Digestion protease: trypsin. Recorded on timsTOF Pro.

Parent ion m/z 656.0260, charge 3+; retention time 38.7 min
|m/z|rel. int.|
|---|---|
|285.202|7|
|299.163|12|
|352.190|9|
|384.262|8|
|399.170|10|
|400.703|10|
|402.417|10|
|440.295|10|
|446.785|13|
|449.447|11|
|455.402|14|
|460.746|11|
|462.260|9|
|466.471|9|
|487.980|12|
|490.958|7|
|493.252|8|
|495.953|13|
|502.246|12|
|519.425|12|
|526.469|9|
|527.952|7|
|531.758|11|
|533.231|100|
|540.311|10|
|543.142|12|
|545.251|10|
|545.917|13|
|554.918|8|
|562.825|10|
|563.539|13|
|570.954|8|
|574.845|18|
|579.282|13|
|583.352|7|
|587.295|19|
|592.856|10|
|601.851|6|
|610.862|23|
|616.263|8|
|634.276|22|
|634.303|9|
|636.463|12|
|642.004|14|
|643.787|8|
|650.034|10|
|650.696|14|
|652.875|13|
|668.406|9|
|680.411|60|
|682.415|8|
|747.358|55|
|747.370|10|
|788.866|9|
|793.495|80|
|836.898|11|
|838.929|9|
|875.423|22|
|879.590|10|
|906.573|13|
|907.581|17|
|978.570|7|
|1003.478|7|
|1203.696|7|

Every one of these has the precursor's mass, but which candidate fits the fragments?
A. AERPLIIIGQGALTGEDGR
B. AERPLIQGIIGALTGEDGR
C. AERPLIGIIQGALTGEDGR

The answer is A, AERPLIIIGQGALTGEDGR. Counting the matched b and y ions gives 11 for A, 7 for B and 8 for C.

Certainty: 0.99
Ions assigned: y8-H2O++ = 400.703, y10++ = 502.246, y5 = 533.231, b11++ = 574.845, y12++ = 587.295, b12-NH3++ = 601.851, y6-H2O = 616.263, y6 = 634.276, p-H2O+++ = 650.034, b6 = 680.411, y7 = 747.358, b7 = 793.495, y9 = 875.423, b8 = 906.573, y10 = 1003.478